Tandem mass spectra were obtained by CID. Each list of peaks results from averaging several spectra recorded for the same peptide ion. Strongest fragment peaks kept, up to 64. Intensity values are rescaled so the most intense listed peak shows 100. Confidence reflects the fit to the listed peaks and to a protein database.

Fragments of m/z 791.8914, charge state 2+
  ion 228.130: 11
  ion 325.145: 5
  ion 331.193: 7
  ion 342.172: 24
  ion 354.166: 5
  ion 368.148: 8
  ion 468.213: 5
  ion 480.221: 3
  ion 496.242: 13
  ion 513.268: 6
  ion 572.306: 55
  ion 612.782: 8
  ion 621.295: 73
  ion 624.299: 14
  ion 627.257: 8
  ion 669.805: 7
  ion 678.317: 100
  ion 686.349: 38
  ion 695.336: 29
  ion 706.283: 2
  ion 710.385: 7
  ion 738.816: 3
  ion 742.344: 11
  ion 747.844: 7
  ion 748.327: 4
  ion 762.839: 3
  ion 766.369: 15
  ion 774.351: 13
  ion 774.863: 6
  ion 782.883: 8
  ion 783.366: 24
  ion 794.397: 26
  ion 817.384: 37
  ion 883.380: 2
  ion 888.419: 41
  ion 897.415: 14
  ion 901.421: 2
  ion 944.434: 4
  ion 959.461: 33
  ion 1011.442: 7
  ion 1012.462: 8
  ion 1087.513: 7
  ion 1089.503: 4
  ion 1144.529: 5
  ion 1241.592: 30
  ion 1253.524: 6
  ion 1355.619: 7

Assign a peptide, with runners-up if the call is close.
VQNPGQAAMNPNVSR (almost certain, 99%)

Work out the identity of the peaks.
228.13 (b_2) | 325.15 (b_3-NH3) | 342.17 (b_3) | 354.17 (internal-PGQA) | 496.24 (b_5) | 572.31 (y_5) | 612.78 (y_12-NH3++) | 621.30 (y_12++) | 624.30 (b_6) | 669.81 (y_13-NH3++) | 678.32 (y_13++) | 686.35 (y_6) | 695.34 (b_7) | 742.34 (y_14++) | 766.37 (b_8) | 783.37 (parent-NH3++) | 817.38 (y_7) | 888.42 (y_8) | 897.42 (b_9) | 959.46 (y_9) | 1011.44 (b_10) | 1012.46 (b_10 isotope) | 1087.51 (y_10) | 1144.53 (y_11) | 1241.59 (y_12) | 1355.62 (y_13)

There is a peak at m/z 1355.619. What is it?
At m/z 1355.619: y_13, corresponding to the last 13 residues (NPGQAAMNPNVSR), charge 1+.

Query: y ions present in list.
y5, y6, y7, y8, y9, y10, y11, y12, y13 and y14.

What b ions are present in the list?
b2, b3, b5, b6, b7, b8, b9 and b10.